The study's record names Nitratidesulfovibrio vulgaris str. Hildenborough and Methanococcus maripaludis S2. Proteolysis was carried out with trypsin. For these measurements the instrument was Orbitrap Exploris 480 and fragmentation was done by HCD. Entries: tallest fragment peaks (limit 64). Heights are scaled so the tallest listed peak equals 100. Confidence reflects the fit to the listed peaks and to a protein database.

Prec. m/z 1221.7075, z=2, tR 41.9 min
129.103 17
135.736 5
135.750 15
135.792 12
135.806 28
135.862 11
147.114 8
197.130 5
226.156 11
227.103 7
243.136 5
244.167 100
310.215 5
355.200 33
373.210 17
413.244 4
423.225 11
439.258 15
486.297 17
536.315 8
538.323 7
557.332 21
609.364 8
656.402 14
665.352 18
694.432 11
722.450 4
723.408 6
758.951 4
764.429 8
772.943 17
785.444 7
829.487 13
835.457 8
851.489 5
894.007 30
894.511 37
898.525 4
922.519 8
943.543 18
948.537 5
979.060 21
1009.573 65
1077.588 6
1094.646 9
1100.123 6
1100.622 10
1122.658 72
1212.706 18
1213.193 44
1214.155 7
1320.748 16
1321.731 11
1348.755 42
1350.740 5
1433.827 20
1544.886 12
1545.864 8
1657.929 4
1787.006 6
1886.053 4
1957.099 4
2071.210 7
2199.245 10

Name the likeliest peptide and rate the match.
{"RPVVLESLDIPEPVIEVAIEPK": "high"}

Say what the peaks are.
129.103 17 y1-H2O
135.736 5 n/a
135.750 15 n/a
135.792 12 n/a
135.806 28 n/a
135.862 11 n/a
147.114 8 y1
197.130 5 PV internal
226.156 11 y2-H2O
227.103 7 PE internal
243.136 5 LE internal
244.167 100 y2
310.215 5 PVI internal
355.200 33 y3-H2O
373.210 17 y3
413.244 4 IEVA internal
423.225 11 PEPV internal
439.258 15 LDIP internal
486.297 17 y4
536.315 8 PEPVI internal
538.323 7 PVVLE internal
557.332 21 y5
609.364 8 PVIEVA internal
656.402 14 y6
665.352 18 PEPVIE internal
694.432 11 b6
722.450 4 n/a
723.408 6 b13^2+
758.951 4 n/a
764.429 8 b7-NH3
772.943 17 b14^2+
785.444 7 y7
829.487 13 b15^2+
835.457 8 n/a
851.489 5 n/a
894.007 30 b16^2+
894.511 37 b16^2+ isotope
898.525 4 y8
922.519 8 n/a
943.543 18 b17^2+
948.537 5 n/a
979.060 21 b18^2+
1009.573 65 b9
1077.588 6 n/a
1094.646 9 y10
1100.123 6 b20^2+
1100.622 10 b20^2+ isotope
1122.658 72 b10
1212.706 18 precursor-H2O^2+
1213.193 44 precursor-NH3^2+
1214.155 7 n/a
1320.748 16 y12
1321.731 11 n/a
1348.755 42 b12
1350.740 5 n/a
1433.827 20 y13
1544.886 12 b14
1545.864 8 n/a
1657.929 4 n/a
1787.006 6 b16
1886.053 4 n/a
1957.099 4 b18
2071.210 7 n/a
2199.245 10 b20

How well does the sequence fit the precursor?
Error +9.1 ppm vs. calculated m/z 1221.6963.

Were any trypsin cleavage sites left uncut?
Count: 0.